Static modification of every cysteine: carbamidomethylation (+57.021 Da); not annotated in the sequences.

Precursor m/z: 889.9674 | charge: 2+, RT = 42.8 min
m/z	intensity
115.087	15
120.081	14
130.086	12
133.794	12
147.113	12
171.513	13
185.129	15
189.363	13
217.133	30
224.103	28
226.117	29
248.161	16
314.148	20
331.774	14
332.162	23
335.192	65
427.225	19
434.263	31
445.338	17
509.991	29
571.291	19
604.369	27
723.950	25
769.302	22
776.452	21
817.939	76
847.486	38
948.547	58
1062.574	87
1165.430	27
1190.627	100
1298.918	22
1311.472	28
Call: GSPFSLQNTATAGIVSTK (confidence 99%)
Formula: C77H127N21O27
Theoretical neutral mass: 1777.9210 Da
Share of listed intensity explained: 66%
Cleavages seen: 11 of 17
Protein's organism: Homo sapiens
Measured neutral mass: 1777.920 Da
Stretches of unproven order: G1-S2, P3-L6, T11-A12, G13-I14
Fragment ions: 147.113 y1 | 248.161 y2 | 335.192 y3 | 434.263 y4 | 604.369 y6 | 776.452 y8 | 847.486 y9 | 948.547 y10 | 1062.574 y11 | 1190.627 y12 | 817.939 y16++ | 130.086 y1-NH3 | 224.103 b3-H2O | 571.291 b6-H2O | 314.148 int. SPF-H2O | 332.162 int. SPF | 120.081 F immonium

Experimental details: The sample originates from Homo sapiens. Acquired with HCD fragmentation.